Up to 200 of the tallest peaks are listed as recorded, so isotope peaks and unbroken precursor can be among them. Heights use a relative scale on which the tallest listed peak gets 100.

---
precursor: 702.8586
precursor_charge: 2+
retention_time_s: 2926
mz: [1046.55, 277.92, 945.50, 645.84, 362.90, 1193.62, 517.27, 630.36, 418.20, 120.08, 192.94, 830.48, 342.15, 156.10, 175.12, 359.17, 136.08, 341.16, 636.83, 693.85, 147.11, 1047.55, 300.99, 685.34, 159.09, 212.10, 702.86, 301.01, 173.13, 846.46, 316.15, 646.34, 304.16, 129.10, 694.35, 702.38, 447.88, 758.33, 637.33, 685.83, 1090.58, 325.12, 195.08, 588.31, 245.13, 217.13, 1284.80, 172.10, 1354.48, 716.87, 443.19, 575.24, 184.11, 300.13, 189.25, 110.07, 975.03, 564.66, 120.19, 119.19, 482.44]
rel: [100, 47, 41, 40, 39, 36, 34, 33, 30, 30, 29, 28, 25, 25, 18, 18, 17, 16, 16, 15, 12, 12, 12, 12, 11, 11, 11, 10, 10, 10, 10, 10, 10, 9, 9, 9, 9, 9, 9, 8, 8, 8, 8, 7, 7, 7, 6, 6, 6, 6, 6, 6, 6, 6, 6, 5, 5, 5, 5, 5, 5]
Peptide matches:
  NPFTDK(lac)LVNER [fairly high]
PTMs: lactylation on K6 | Chemical formula: C61H97N17O21 | Precursor mass error: -1.3 ppm | Intensity explained: 64% | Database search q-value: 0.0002 | Protein: Sodium/potassium-transporting ATPase subunit alpha (LOC113207579, A0A9C6U2U6) | Residues: 853-863 | Observed mass: 1403.703 Da | Residues whose order the peaks leave open: none
Interpreted peaks:
- y1, 175.12
- y2, 304.16
- y3, 418.20
- y4, 517.27
- y5, 630.36
- y6, 830.48
- y7, 945.50
- y8, 1046.55
- y9, 1193.62
- y10++, 645.84
- b2, 212.10
- b3, 359.17
- b5, 575.24
- y9-H2O++, 588.31
- y10-H2O++, 636.83
- b2-NH3, 195.08
- b3-H2O, 341.16
- b3-NH3, 342.15
- b4-NH3, 443.19
- b6-NH3, 758.33
- a2, 184.11
- p-H2O++, 693.85
- p++, 702.86
- internal PF-CO, 217.13
- internal PF, 245.13
- internal DK(lac), 316.15
- imm. F, 120.08
- y10-H2O++ 13C, 637.33
- y10++ 13C, 646.34
- p-H2O++ 13C, 694.35
- y8 13C, 1047.55

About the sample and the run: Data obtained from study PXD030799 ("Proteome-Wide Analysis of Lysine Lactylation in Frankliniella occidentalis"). The material is from Frankliniella sp. BIOUG14947-G11. Whole thrips ground in liquid nitrogen, urea lysis, TCA precipitation, trypsin digestion, anti-L-lactyllysine antibody immunoaffinity enrichment; nanoLC reversed-phase C18, 60 min gradient, Orbitrap data-dependent MS/MS (HCD). Experimental condition: material: whole insect; extract: anti-lactyllysine immunoaffinity enrichment. enzyme=trypsin. The spectra come from Q Exactive HF, and fragmentation was by HCD.